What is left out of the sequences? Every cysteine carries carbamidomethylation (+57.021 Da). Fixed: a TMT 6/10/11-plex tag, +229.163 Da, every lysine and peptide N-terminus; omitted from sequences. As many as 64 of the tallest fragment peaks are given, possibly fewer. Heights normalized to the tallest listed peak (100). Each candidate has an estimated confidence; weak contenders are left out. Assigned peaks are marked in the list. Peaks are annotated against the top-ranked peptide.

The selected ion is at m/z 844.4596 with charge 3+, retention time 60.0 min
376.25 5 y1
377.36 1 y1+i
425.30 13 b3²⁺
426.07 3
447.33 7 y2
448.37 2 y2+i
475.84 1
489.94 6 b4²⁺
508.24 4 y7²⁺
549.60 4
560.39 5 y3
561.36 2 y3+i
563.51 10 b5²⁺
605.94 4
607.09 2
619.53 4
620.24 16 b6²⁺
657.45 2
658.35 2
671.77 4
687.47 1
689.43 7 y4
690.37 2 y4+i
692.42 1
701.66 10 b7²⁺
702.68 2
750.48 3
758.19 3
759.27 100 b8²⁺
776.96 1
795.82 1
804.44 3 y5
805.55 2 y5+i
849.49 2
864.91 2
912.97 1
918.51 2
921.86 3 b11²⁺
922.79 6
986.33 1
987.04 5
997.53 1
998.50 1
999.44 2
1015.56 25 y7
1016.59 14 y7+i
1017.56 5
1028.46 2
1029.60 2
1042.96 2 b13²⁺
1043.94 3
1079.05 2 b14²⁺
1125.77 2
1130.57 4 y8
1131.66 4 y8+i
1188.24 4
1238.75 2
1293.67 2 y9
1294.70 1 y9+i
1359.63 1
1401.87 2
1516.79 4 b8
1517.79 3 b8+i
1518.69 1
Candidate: KFDEFLYDPNDELAK
How sure: secure
PTMs: only the fixed ones | Elemental formula: C109[13C]12H182N21[15N]3O34 | Theoretical neutral mass: 2530.3564 Da | Precursor mass error: +0.2 ppm | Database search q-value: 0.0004 | Taxon: Pelagomonas calceolata

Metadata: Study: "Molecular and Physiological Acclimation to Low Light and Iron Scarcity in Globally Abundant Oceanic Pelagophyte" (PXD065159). Species: Pelagomonas calceolata. The sample: strain: CCMP1756; material: cells; medium: Aquil synthetic seawater; mixed conditions: iron replete, deplete and resupply at high and low light, day and night, plus pooled reference; fraction: 9. The enzyme used for digestion was trypsin. These are CID spectra acquired on LTQ Orbitrap Velos. The fragment scans are low resolution (about ±0.5 m/z).